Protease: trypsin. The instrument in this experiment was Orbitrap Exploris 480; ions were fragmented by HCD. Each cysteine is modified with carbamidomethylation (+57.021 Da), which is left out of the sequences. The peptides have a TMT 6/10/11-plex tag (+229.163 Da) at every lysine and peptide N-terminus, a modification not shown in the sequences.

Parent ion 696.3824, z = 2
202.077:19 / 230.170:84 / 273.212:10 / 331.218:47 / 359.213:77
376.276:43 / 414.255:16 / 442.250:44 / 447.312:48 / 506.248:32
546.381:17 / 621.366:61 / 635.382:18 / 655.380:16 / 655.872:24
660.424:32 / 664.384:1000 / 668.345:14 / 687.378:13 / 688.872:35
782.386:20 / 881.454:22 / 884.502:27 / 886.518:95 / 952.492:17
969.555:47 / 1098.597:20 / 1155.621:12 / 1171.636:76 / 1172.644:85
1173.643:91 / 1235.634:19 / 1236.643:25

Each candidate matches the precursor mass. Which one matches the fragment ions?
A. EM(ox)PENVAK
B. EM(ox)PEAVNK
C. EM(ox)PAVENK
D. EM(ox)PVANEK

Selected: A, EM(ox)PENVAK. Count of matched b and y ions: 7 for A, 5 for B, 4 for C and 4 for D.

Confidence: almost certain, 99%
Assigned peaks: 230.170 is intact tag, 331.218 is a1, 359.213 is b1, 376.276 is y1, 442.250 is b2-CH4SO, 447.312 is y2, 506.248 is b2, 546.381 is y3, 660.424 is y4, 664.384 is p-CH4SO²⁺, 668.345 is b4-CH4SO, 687.378 is p-H2O²⁺, 782.386 is b5-CH4SO, 881.454 is b6-CH4SO, 886.518 is y6, 952.492 is b7-CH4SO, 969.555 is y7-CH4SO